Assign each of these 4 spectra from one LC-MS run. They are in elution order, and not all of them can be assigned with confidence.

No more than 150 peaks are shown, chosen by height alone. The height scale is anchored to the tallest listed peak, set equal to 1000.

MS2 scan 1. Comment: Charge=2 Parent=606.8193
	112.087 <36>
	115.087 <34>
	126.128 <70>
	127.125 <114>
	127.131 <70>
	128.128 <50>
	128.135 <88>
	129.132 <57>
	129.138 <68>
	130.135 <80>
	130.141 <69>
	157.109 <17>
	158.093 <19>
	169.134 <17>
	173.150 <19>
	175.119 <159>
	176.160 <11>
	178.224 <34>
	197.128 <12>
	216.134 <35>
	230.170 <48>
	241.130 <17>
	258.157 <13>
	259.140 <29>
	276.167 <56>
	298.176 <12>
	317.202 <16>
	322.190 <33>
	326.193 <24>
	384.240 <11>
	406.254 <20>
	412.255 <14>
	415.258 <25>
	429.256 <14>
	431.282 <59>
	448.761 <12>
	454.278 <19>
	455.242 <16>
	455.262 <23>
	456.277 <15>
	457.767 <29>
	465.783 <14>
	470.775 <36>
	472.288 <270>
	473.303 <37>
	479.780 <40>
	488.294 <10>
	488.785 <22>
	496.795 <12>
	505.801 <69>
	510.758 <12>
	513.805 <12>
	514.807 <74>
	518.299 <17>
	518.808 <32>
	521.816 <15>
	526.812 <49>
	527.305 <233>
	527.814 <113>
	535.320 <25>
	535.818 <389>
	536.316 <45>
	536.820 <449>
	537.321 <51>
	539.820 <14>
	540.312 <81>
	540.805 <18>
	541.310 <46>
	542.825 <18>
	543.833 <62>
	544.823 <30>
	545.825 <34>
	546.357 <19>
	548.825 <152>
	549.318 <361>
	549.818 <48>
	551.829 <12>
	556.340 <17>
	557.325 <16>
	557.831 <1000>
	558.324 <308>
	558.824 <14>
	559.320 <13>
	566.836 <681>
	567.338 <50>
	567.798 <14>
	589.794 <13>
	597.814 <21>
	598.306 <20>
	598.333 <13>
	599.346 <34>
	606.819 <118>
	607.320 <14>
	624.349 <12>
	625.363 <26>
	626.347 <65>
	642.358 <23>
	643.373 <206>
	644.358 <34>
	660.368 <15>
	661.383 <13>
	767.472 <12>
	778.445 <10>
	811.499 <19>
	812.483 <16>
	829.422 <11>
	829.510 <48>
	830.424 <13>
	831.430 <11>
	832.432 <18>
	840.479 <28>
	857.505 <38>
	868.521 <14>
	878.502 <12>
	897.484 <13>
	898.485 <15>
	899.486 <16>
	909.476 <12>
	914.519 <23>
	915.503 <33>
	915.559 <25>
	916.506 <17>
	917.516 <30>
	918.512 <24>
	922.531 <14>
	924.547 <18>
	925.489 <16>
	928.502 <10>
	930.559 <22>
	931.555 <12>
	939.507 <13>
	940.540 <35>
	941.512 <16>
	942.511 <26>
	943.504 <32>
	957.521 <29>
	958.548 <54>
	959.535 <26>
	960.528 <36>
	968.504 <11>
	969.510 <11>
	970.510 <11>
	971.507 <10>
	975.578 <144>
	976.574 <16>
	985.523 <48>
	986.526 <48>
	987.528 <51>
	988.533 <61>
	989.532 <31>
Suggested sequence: (+229.16)-SRTS(+79.97)PVTR (prob. 0.95)
PTMs: a TMT 6/10/11-plex tag on the N-terminus and phosphorylation on S4 | Molecular formula: C44[13C]4H87N15[15N]O18P | Calculated mass: 1211.6226 Da | Error: +1.2 ppm
Peak annotations:
557.831,precursor-98(2+)
472.288,y4
643.373,b4-98
175.119,y1
606.819,precursor(2+)
127.125,reporter ion
128.135,reporter ion
130.135,reporter ion
127.131,reporter ion
126.128,reporter ion
130.141,reporter ion
129.138,reporter ion
129.132,reporter ion
276.167,y2
128.128,reporter ion
230.170,cleaved tag
473.303,b2
470.775,b7-98(2+)
112.087,immonium R-17
940.540,b7-98
322.190,b4-98(2+)
259.140,y2-17
455.262,y4-17
642.358,y6-98
597.814,precursor-18(2+)
598.306,precursor-17(2+)
158.093,y1-17
546.357,a3
454.278,y4-18
556.340,b3-18
157.109,y1-18
557.325,b3-17
317.202,b1
456.277,b2-17
607.320,precursor(2+) M+1
258.157,y2-18
298.176,int PVT
510.758,b7-18(2+)

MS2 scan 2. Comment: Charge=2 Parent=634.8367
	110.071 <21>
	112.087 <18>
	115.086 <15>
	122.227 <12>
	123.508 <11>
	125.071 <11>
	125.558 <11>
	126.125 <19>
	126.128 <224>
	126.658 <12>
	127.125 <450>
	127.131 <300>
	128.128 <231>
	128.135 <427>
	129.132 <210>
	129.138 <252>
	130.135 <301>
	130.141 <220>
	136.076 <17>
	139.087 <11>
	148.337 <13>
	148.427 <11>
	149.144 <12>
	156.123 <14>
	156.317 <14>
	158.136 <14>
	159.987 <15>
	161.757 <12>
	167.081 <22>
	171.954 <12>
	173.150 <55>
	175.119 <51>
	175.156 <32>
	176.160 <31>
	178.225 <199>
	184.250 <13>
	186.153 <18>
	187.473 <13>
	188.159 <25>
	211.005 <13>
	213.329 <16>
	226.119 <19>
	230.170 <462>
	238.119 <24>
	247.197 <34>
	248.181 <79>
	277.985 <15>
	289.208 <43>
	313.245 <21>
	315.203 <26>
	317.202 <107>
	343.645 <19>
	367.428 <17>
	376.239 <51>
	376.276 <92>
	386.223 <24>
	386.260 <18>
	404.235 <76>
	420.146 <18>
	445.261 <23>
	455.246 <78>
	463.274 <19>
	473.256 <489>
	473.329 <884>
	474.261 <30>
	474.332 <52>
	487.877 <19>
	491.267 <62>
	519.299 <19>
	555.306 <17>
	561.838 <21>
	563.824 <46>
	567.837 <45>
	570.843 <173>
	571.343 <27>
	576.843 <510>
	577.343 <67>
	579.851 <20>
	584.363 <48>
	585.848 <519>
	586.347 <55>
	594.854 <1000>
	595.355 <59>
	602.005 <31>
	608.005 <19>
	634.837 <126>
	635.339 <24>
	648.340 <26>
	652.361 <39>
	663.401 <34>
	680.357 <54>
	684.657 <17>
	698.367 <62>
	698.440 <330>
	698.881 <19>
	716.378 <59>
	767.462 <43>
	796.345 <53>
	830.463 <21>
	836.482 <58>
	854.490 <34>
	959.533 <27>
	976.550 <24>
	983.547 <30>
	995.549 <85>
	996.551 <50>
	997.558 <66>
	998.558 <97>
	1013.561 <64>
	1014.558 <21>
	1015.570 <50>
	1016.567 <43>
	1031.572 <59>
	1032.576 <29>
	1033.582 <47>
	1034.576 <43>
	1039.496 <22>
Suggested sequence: (+229.16)-SSS(+79.97)PQPK(+229.16) (prob. 0.99)
PTMs: a TMT 6/10/11-plex tag on the N-terminus, phosphorylation on S3 and a TMT 6/10/11-plex tag on K7 | Molecular formula: C46[13C]8H92N11[15N]2O19P | Calculated mass: 1267.6579 Da | Error: +0.7 ppm | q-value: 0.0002
Peak annotations:
473.329,y2
585.848,precursor-98(2+)
473.256,b3-98
230.170,cleaved tag
127.125,reporter ion
128.135,reporter ion
698.440,y4
130.135,reporter ion
127.131,reporter ion
129.138,reporter ion
128.128,reporter ion
126.128,reporter ion
130.141,reporter ion
129.132,reporter ion
634.837,precursor(2+)
317.202,b1
376.276,y1
404.235,b2
698.367,b5-98
586.347,precursor-98(2+) M+1
796.345,b5
474.332,y2 M+1
376.239,a2
584.363,y3-17
289.208,a1
767.462,y5-98
854.490,y6-98
474.261,b3-98 M+1
386.223,b2-18
635.339,precursor(2+) M+1
126.125,reporter ion

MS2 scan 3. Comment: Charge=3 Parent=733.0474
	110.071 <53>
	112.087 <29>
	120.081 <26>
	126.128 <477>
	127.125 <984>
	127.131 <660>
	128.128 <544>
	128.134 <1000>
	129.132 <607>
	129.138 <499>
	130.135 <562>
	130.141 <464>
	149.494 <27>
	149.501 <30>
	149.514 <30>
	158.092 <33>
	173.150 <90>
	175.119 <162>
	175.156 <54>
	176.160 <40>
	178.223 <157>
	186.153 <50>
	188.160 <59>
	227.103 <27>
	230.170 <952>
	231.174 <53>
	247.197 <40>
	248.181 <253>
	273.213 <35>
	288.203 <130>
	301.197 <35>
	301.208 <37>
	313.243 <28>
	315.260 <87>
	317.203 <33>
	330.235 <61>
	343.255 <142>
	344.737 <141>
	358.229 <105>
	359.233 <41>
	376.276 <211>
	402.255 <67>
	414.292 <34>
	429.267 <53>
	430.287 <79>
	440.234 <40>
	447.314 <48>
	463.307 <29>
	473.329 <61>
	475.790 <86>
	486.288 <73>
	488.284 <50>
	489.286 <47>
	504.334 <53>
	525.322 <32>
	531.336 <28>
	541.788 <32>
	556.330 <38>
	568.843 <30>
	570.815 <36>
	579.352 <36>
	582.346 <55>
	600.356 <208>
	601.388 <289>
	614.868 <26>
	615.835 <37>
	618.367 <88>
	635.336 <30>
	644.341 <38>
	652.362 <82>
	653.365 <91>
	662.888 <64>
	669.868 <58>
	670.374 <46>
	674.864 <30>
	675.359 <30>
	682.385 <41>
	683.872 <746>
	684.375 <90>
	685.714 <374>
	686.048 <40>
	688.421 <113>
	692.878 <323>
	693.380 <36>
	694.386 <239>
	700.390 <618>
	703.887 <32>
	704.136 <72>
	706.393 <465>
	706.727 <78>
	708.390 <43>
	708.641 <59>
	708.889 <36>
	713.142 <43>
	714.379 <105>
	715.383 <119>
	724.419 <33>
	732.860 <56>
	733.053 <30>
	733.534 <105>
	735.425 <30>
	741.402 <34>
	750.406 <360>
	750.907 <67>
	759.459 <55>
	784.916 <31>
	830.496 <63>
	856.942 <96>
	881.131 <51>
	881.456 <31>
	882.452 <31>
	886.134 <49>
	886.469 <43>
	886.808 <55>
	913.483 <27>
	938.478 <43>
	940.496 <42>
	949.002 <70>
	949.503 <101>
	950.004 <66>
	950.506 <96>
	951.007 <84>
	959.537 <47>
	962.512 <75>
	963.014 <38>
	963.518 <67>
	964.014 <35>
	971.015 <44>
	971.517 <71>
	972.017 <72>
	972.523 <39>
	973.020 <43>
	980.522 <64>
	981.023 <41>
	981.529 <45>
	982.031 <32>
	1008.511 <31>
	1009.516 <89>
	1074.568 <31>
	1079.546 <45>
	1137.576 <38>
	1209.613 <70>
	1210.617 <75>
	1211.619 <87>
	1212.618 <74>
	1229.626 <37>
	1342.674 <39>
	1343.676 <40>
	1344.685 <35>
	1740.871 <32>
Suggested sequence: (+229.16)-LSTS(+79.97)PATRDEAASPGAK(+229.16) (prob. 0.50) / (+229.16)-LSTSPAT(+79.97)RDEAASPGAK(+229.16) (prob. 0.50)
The site of the modification is ambiguous.
Peak annotations (first sequence):
128.134,reporter ion
127.125,reporter ion
230.170,cleaved tag
127.131,reporter ion
700.390,precursor-98(3+)
129.132,reporter ion
130.135,reporter ion
128.128,reporter ion
129.138,reporter ion
126.128,reporter ion
130.141,reporter ion
750.406,y13(2+)
692.878,y12-18(2+)
601.388,y4
376.276,y1
600.356,b4-98
343.255,b1
688.421,y5
315.260,a1
430.287,b2
750.907,y13(2+) M+1
830.496,y7
759.459,y6
231.174,cleaved tag M+1
504.334,y3
447.314,y2
959.537,y8
615.835,y10(2+)
693.380,y12-18(2+) M+1
570.815,b9-98(2+)
301.197,y4(2+)
741.402,y13-18(2+)
784.916,y14-98(2+)
1074.568,y9
635.336,b10-98(2+)
733.053,precursor(3+)
112.087,immonium R-17
531.336,b3

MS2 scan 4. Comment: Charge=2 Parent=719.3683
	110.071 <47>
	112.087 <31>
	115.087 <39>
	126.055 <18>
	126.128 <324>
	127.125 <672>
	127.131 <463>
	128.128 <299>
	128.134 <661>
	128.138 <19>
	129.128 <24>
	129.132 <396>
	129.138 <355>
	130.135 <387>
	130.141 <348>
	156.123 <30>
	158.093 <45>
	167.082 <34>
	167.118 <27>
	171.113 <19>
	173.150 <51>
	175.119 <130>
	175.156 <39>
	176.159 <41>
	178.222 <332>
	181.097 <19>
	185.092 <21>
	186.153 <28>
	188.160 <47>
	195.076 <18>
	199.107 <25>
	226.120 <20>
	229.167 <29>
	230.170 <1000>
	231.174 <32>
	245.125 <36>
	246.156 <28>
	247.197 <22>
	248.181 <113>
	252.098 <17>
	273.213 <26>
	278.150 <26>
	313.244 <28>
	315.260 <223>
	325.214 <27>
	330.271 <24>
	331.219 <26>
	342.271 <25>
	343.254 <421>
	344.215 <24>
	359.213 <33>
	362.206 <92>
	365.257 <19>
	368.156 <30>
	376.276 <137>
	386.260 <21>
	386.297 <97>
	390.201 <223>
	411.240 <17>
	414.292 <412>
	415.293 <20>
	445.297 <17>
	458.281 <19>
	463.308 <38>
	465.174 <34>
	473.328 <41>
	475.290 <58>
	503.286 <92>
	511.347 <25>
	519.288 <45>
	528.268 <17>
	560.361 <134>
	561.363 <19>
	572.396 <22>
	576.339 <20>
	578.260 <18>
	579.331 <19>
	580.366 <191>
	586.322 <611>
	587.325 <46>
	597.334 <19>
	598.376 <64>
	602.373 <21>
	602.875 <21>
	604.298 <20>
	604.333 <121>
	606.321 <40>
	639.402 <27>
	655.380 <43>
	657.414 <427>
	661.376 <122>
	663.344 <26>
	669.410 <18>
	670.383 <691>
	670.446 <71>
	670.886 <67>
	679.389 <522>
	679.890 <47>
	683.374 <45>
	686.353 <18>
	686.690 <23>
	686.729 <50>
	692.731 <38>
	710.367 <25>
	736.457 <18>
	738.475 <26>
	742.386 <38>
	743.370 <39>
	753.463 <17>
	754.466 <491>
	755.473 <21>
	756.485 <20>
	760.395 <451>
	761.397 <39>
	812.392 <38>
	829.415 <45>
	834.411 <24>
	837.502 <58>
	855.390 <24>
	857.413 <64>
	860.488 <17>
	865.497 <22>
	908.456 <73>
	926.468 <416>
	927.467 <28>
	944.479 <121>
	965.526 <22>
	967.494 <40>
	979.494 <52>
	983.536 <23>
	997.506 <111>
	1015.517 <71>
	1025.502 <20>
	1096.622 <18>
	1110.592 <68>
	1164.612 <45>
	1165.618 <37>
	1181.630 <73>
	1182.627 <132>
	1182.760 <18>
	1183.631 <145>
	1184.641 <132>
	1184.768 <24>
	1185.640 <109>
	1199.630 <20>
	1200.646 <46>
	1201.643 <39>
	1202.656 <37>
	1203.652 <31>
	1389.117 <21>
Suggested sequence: (+229.16)-LAPS(+79.97)PGSGSLSR (prob. 0.99)
PTMs: a TMT 6/10/11-plex tag on the N-terminus and phosphorylation on S4 | Molecular formula: C55[13C]4H102N16[15N]O22P | Calculated mass: 1436.7227 Da | Error: -0.5 ppm | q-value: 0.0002
Peak annotations:
230.170,cleaved tag
670.383,precursor-98(2+)
127.125,reporter ion
128.134,reporter ion
127.131,reporter ion
760.395,y8
343.254,b1
926.468,y10-98
414.292,b2
129.132,reporter ion
130.135,reporter ion
129.138,reporter ion
130.141,reporter ion
126.128,reporter ion
128.128,reporter ion
315.260,a1
580.366,b4-98
175.119,y1
997.506,y11-98
386.297,a2
670.886,precursor-98(2+) M+1
829.415,y9-98
519.288,y5
158.093,y1-17
606.321,y6
743.370,y8-17
761.397,y8 M+1
742.386,y8-18
245.125,y2-17
231.174,cleaved tag M+1
112.087,immonium R-17
927.467,y10-98 M+1
663.344,y7
511.347,b3
710.367,precursor-18(2+)
129.128,reporter ion
965.526,b9-98
415.293,b2 M+1
128.138,reporter ion

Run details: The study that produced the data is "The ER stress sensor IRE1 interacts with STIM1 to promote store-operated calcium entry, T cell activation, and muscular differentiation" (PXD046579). The sample was taken from Mus musculus. Lysis, trypsin digestion, TMT labelling, pooling, Fe-NTA phosphopeptide enrichment; nanoLC C18 180 min gradient on Orbitrap Fusion Lumos, DDA with HCD MS2 in Orbitrap. Experimental condition: strain: mouse embryonic fibroblasts; material: cells; medium: 25 mM glucose medium; extract: Fe-NTA phosphopeptide enrichment; mixed genotypes: IRE1 knockout and IRE1 knockout with IRE1-HA re-expression. The proteins had been digested by trypsin. Precursors were fragmented using HCD; instrument: Orbitrap Fusion Lumos.